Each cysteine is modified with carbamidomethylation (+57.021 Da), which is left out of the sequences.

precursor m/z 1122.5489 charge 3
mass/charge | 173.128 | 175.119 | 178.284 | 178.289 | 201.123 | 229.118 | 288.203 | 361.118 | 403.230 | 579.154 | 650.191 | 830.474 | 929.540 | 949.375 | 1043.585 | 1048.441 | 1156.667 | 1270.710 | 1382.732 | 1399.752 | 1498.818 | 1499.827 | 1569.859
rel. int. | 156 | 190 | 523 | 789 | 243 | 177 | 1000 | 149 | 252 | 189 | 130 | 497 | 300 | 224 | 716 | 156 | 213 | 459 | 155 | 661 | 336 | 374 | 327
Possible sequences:
1) SLVCECEAVTAGEVQYAVENLNVNSLLDLR: high, 90%
Calculated monoisotopic mass: 3364.6279 Da | Precursor mass error: -0.9 ppm | Bond coverage: 14 of 29 | From protein: Anaerobic glycerol-3-phosphate dehydrogenase subunit A (glpA, P0A9C1) | Protein's organism: Escherichia coli | Residues whose order the peaks leave open: S1-L2, V3-A8, T10-Y16, N24-L27
Annotated peaks:
y1	175.119
y2	288.203
y3	403.230
y7	830.474
y8	929.540
y9	1043.585
y10	1156.667
y11	1270.710
y12	1399.752
y13	1498.818
y14	1569.859
b2	201.123
b8	949.375
b9	1048.441
y12-17	1382.732
a2	173.128
int(EV)	229.118
int(CEA)	361.118
int(CECE)	579.154
y13 13C	1499.827

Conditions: Source organism: Escherichia coli. Protein digestion was performed with trypsin. Spectra were acquired on Orbitrap Fusion Lumos.